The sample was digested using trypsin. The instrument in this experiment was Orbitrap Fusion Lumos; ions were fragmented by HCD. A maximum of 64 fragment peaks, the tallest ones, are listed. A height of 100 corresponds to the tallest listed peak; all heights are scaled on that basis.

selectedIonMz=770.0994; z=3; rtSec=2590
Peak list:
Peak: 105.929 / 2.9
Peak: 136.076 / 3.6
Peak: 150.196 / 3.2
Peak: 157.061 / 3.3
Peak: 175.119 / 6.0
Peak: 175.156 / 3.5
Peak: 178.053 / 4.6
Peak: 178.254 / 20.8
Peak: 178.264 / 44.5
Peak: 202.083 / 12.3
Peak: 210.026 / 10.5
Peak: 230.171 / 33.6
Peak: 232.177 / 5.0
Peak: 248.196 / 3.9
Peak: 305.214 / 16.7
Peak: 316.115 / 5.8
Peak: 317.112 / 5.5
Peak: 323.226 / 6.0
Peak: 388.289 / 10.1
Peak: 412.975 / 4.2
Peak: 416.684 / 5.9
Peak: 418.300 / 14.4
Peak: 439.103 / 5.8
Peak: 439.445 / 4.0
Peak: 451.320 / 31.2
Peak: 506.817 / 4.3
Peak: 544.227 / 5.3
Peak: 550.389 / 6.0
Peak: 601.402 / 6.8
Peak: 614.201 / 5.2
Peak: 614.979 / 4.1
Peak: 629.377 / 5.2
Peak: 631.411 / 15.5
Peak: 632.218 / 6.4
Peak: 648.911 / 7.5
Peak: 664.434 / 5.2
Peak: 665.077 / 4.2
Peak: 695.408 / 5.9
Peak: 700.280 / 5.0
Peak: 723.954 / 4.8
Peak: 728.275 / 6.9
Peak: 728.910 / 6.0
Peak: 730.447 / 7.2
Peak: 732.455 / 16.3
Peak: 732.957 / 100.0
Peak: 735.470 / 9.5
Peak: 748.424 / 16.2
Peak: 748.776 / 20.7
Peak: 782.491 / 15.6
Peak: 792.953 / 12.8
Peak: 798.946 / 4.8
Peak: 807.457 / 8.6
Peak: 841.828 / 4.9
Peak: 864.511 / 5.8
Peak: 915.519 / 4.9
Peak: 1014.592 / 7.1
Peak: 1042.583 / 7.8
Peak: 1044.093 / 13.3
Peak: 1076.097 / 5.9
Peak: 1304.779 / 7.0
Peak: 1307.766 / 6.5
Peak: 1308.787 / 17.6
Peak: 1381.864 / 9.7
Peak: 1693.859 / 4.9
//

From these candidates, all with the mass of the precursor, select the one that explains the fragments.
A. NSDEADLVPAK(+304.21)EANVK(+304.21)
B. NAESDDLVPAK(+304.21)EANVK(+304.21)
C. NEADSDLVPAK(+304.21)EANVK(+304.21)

A, peptide NSDEADLVPAK(+304.21)EANVK(+304.21). Matches among the b and y ions: 11 for A, 9 for B and 9 for C.

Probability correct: 0.90
Peak identities:
202.083 → b2
305.214 → intact tag
316.115 → internal DEA
317.112 → b3
451.320 → y1
550.389 → y2
601.402 → internal PAK(+304.21)
614.201 → b6-H2O
632.218 → b6
648.911 → y6++
664.434 → y3
723.954 → y8-H2O++
728.275 → b7-NH3
730.447 → internal PAK(+304.21)E
732.957 → y8++
735.470 → y4
782.491 → y9++
864.511 → y5
915.519 → internal PAK(+304.21)EAN